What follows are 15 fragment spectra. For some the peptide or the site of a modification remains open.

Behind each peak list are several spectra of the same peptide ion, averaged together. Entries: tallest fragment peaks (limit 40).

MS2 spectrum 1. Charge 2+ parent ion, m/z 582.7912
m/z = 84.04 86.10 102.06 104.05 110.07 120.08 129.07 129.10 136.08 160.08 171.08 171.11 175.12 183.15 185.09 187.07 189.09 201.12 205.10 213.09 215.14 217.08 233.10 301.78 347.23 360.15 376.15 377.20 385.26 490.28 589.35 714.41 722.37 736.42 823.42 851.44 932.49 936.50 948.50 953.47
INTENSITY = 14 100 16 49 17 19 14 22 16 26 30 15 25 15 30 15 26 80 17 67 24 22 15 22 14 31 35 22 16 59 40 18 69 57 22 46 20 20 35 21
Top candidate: MTSMTLDLPR
Chance of being right: 0.90
Interpreted peaks: 86.10 imm. L/I; 104.05 imm. M; 175.12 y_1+; 205.10 a_2+; 233.10 b_2+; 385.26 y_3+; 714.41 y_6+; 932.49 y_8+
Probable second peptide in the scan: TDPDFVIMAR, charge 2, m/z 582.79; its peaks: 217.08 b_2+; 377.20 y_3+; 490.28 y_4+; 589.35 y_5+; 736.42 y_6+; 851.44 y_7+; 948.50 y_8+

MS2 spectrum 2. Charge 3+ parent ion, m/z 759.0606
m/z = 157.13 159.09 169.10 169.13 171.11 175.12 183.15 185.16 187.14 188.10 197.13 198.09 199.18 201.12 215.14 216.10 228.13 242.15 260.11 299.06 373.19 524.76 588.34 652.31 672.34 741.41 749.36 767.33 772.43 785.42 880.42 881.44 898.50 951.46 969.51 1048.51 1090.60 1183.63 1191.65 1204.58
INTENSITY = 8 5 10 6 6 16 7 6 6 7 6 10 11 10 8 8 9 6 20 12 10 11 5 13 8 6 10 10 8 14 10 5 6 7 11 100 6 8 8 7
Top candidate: MQILADLLN[+0.9840]TIPAIDSTAMSR
Chance of being right: 0.99
Interpreted peaks: 169.10 int PA; 175.12 y_1+; 187.14 int TI-CO; 197.13 int TI-H2O; 215.14 int TI; 242.15 int QI; 260.11 b_2+; 373.19 b_3+; 524.76 y_10++; 652.31 y_6+; 672.34 b_6+; 767.33 y_7+; 785.42 b_7+; 880.42 y_8+; 898.50 b_8+; 951.46 y_9+; 1048.51 y_10+

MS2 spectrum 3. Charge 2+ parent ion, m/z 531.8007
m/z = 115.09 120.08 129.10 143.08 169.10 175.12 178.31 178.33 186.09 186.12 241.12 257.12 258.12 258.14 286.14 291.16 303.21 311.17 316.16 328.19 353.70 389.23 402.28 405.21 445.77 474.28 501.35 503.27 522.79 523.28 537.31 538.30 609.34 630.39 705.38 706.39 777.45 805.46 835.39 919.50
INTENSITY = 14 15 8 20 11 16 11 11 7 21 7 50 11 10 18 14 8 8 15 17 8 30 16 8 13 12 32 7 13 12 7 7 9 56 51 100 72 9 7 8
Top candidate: N[+0.9840]GLFEVVKR
Chance of being right: 0.99
Interpreted peaks: 120.08 imm. F; 175.12 y_1+; 258.14 a_3+; 286.14 b_3+; 303.21 y_2+; 389.23 y_6++; 402.28 y_3+; 445.77 y_7++; 474.28 y_8++; 501.35 y_4+; 522.79 precursor-H2O++; 523.28 precursor-NH3++; 630.39 y_5+; 777.45 y_6+

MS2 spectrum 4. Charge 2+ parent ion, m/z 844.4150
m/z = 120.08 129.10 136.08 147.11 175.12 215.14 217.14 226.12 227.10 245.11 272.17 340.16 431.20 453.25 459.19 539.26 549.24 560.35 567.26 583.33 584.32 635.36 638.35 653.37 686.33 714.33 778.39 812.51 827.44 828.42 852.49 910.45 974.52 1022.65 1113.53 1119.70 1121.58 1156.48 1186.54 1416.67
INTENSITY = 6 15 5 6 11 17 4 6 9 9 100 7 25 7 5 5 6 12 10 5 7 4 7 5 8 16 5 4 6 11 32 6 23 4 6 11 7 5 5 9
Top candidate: NDLSHFPVPFFDPR
Chance of being right: 0.90
Interpreted peaks: 120.08 imm. F; 175.12 y_1+; 272.17 y_2+; 539.26 a_5+; 549.24 b_5-H2O+; 567.26 b_5+; 686.33 a_6+; 714.33 b_6+; 778.39 y_6+; 910.45 b_8+; 974.52 y_8+; 1121.58 y_9+; 1416.67 b_12+

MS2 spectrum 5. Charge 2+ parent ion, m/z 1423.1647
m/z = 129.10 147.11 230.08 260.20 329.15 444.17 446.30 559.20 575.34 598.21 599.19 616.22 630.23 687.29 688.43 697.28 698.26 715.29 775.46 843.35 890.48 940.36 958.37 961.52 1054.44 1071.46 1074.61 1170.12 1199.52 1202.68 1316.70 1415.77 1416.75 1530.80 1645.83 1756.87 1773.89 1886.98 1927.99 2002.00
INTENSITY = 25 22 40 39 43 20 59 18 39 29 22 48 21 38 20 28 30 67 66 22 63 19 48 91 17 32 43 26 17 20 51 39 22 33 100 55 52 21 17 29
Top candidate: NDVDDGVQDIQ[+0.9840]N[+0.9840]DVNQLADSLESVLK
Chance of being right: 0.55
Alternatives: NDVDDGVQDIQN[+0.9840]DVN[+0.9840]QLADSLESVLK, probability 0.40; NDVDDGVQ[+0.9840]DIQN[+0.9840]DVNQLADSLESVLK, probability 0.05
Interpreted peaks, taking the likeliest candidate: 129.10 y_1-H2O+; 147.11 y_1+; 230.08 b_2+; 260.20 y_2+; 329.15 b_3+; 444.17 b_4+; 446.30 y_4+; 559.20 b_5+; 575.34 y_5+; 598.21 b_6-H2O+; 599.19 b_6-NH3+; 616.22 b_6+; 687.29 a_7+; 688.43 y_6+; 697.28 b_7-H2O+; 698.26 b_7-NH3+; 715.29 b_7+; 775.46 y_7+; 843.35 b_8+; 890.48 y_8+; 940.36 b_9-H2O+; 958.37 b_9+; 961.52 y_9+; 1054.44 b_10-NH3+; 1071.46 b_10+; 1074.61 y_10+; 1316.70 y_12+; 1415.77 y_13+; 1530.80 y_14+; 1645.83 y_15+; 1756.87 y_16-H2O+

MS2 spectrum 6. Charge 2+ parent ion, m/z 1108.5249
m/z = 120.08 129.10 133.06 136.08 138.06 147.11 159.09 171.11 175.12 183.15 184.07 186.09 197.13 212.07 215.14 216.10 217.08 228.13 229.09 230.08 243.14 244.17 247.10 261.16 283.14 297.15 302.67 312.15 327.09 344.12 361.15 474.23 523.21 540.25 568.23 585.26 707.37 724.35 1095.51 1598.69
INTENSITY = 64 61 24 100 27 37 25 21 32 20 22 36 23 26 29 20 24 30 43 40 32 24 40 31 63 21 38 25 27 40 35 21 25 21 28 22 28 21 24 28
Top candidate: NANDGISLAQTAEGALSEINNN
Chance of being right: 0.90
Interpreted peaks: 133.06 y_1+; 186.09 b_2+; 229.09 y_2-H2O+; 230.08 y_2-NH3+; 247.10 y_2+; 344.12 y_3-NH3+; 361.15 y_3+; 474.23 y_4+; 585.26 b_6+

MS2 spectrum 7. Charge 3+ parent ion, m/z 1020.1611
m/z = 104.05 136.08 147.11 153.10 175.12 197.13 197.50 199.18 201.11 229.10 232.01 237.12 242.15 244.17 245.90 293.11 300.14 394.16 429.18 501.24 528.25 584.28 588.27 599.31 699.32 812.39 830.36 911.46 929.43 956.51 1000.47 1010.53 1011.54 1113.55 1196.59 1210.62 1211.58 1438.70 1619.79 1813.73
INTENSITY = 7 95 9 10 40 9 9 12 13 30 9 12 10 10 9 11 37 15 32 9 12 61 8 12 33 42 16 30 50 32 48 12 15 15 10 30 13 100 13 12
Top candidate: MVYHGN[+0.9840]QVALTYEIPMAEVVLDFFDR
Chance of being right: 0.90
Interpreted peaks: 104.05 imm. M; 136.08 imm. Y; 175.12 y_1+; 201.11 int PM-CO; 229.10 int PM; 293.11 int YE; 300.14 int PMA; 394.16 int TYE; 429.18 int PMAE; 528.25 int PMAEV; 584.28 y_4+; 588.27 b_5+; 699.32 y_5+; 812.39 y_6+; 911.46 y_7+; 1010.53 y_8+; 1210.62 y_10+; 1438.70 y_12+

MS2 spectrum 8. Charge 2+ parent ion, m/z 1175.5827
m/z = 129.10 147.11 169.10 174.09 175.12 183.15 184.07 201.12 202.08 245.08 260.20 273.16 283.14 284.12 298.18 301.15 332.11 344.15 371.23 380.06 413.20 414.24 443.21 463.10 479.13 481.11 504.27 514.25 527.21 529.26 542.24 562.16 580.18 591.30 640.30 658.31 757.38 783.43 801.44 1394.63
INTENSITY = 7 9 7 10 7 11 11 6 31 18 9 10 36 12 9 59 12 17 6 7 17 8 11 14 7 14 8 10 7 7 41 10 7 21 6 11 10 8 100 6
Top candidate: NSVIDEVVVC[+162.0528]DTIPLSDEIK
Chance of being right: 0.99
Interpreted peaks: 129.10 y_1-H2O+; 147.11 y_1+; 174.09 a_2+; 184.07 b_2-H2O+; 201.12 int LS; 202.08 b_2+; 245.08 int DE; 260.20 y_2+; 273.16 a_3+; 283.14 b_3-H2O+; 284.12 b_3-NH3+; 298.18 int PLS; 301.15 b_3+; 332.11 int SDE; 344.15 int DEV; 371.23 y_3-H2O+; 413.20 int PLSD; 414.24 b_4+; 443.21 int DEVV; 504.27 y_4+; 529.26 b_5+; 542.24 int PLSDE; 591.30 y_5+; 640.30 b_6-H2O+; 658.31 b_6+; 757.38 b_7+; 783.43 y_7-H2O+; 801.44 y_7+

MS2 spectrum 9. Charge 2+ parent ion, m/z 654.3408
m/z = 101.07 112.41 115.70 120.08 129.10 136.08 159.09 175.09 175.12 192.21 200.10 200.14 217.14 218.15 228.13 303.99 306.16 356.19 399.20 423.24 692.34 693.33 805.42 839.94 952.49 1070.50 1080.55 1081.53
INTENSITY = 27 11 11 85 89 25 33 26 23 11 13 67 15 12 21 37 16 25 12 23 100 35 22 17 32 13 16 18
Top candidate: NIQFIPGDFTR
Chance of being right: 0.99
Interpreted peaks: 101.07 imm. Q; 120.08 imm. F; 175.12 y_1+; 200.14 a_2+; 228.13 b_2+; 356.19 b_3+; 423.24 y_3+; 692.34 y_6+; 693.33 y_6+ isotope; 805.42 y_7+; 952.49 y_8+; 1080.55 y_9+

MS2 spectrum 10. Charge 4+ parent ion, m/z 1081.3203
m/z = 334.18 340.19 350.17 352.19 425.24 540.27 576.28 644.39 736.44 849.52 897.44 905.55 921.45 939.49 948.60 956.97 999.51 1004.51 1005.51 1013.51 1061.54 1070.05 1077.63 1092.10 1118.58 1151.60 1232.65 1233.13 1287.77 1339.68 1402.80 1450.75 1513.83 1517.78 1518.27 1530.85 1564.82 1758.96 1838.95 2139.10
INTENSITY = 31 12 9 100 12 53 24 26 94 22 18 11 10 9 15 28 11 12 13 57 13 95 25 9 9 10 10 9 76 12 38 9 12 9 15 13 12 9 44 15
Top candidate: NFGKEPALFAGLDHATGDAIIPIDVDLQ[+0.9840]DPIEVIPHLIEK
Chance of being right: 0.85
Alternatives: another sequence or form, probability 0.15
Interpreted peaks: 340.19 int PIE; 425.24 int PIDV; 540.27 int PIDVD; 576.28 b_5+; 644.39 y_11++; 736.44 y_6+; 849.52 y_7+; 921.45 b_18++; 948.60 y_8+; 956.97 b_19++; 1004.51 b_9+; 1005.51 b_9+ isotope; 1013.51 b_20++; 1061.54 b_21-NH3++; 1070.05 b_21++; 1077.63 y_9+; 1118.58 b_22++; 1287.77 y_11+; 1339.68 b_26++; 1402.80 y_12+; 1513.83 y_13-H2O+; 1518.27 b_29++; 2139.10 b_21+

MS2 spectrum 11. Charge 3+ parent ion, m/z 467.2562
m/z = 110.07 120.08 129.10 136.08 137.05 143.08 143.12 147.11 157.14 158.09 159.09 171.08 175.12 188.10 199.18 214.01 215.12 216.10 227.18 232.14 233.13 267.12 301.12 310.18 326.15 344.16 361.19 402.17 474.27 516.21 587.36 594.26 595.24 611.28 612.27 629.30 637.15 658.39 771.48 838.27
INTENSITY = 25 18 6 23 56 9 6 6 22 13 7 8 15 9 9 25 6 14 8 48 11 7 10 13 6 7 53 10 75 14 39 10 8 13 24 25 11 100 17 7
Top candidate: NTGENLLALLEGR
Chance of being right: 0.99
Interpreted peaks: 158.09 y_1-NH3+; 175.12 y_1+; 188.10 a_2+; 199.18 int LL-CO; 215.12 y_2-NH3+; 216.10 b_2+; 227.18 int LL; 232.14 y_2+; 301.12 int GEN; 344.16 y_3-NH3+; 361.19 y_3+; 402.17 b_4+; 474.27 y_4+; 516.21 b_5+; 587.36 y_5+; 611.28 b_6-H2O+; 612.27 b_6-NH3+; 629.30 b_6+; 658.39 y_6+; 771.48 y_7+

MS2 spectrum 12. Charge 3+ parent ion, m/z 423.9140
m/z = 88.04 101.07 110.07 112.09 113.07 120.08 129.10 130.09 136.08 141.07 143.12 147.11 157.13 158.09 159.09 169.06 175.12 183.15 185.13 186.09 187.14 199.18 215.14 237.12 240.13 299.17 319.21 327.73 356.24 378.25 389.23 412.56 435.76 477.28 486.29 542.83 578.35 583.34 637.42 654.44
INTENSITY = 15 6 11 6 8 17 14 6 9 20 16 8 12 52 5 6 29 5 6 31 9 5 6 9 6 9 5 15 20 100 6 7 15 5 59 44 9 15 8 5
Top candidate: NAITDTPLLRR
Chance of being right: 0.99
Interpreted peaks: 88.04 imm. D; 112.09 imm. R-NH3; 157.13 int AI-CO; 158.09 a_2+; 159.09 a_2+ isotope; 169.06 b_2-NH3+; 175.12 y_1+; 185.13 int AI; 186.09 b_2+; 187.14 int IT-CO; 215.14 int IT; 299.17 b_3+; 319.21 y_5-NH3++; 327.73 y_5++; 378.25 y_6++; 435.76 y_7++; 477.28 y_8-H2O++; 486.29 y_8++; 542.83 y_9++; 578.35 y_10++; 637.42 y_5-NH3+; 654.44 y_5+

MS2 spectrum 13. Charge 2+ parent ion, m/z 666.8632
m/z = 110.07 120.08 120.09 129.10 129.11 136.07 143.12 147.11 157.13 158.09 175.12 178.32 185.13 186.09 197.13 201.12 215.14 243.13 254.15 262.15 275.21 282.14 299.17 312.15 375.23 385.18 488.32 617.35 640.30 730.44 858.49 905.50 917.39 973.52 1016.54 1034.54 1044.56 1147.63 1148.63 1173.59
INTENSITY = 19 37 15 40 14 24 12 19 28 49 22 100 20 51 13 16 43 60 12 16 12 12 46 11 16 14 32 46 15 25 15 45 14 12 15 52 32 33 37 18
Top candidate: NALEGMLDTLKK
Chance of being right: 0.90
Interpreted peaks: 129.10 y_1-H2O+; 147.11 y_1+; 158.09 a_2+; 186.09 b_2+; 275.21 y_2+; 282.14 b_3-NH3+; 299.17 b_3+; 905.50 y_8+; 1016.54 y_9-H2O+; 1034.54 y_9+; 1147.63 y_10+; 1148.63 y_10+ isotope

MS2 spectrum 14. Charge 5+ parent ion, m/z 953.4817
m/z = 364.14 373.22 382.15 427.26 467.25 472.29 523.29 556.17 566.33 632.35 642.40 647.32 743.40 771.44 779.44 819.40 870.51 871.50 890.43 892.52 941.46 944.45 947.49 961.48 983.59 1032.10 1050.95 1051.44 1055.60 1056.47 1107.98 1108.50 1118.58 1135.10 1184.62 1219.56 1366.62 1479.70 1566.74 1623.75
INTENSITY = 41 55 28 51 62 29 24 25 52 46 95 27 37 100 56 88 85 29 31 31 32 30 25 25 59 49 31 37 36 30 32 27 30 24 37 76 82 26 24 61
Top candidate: MSYVEGLLSSN[+0.9840]QKDVLMEEIVAN[+0.9840]YHANTKDAEVVLVEGLVPTR
Chance of being right: 0.20
Alternatives: MSYVEGLLSSNQKDVLMEEIVAN[+0.9840]YHAN[+0.9840]TKDAEVVLVEGLVPTR, probability 0.20; MSYVEGLLSSN[+0.9840]QKDVLMEEIVANYHAN[+0.9840]TKDAEVVLVEGLVPTR, probability 0.20; another sequence or form, probability 0.40
Interpreted peaks, taking the likeliest candidate: 364.14 b_3-H2O+; 373.22 y_3+; 382.15 b_3+; 472.29 y_4+; 642.40 y_6+; 771.44 y_7+; 870.51 y_8+; 871.50 y_8+ isotope; 983.59 y_9+

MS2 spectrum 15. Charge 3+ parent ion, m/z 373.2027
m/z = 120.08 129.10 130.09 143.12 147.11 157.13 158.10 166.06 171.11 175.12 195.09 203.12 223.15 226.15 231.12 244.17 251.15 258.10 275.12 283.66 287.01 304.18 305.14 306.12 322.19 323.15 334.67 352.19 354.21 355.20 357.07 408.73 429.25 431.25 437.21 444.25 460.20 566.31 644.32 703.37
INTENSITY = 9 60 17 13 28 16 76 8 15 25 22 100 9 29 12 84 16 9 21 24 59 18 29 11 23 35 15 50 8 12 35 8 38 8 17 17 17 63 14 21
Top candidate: MVALHHGQPK
Chance of being right: 0.99
Interpreted peaks: 129.10 y_1-H2O+; 130.09 y_1-NH3+; 143.12 int VA-CO; 147.11 y_1+; 171.11 int VA; 195.09 int HG; 203.12 a_2+; 223.15 int LH-CO; 226.15 y_2-H2O+; 231.12 b_2+; 244.17 y_2+; 251.15 int LH; 275.12 int HH; 283.66 y_5++; 322.19 int ALH; 323.15 int HGQ; 352.19 y_6++; 354.21 y_3-H2O+; 355.20 y_3-NH3+; 408.73 y_7++; 429.25 y_4+; 444.25 y_8++; 460.20 int HHGQ; 566.31 y_5+; 703.37 y_6+

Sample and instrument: This sample is of Escherichia coli origin. Method used for fragmentation: HCD.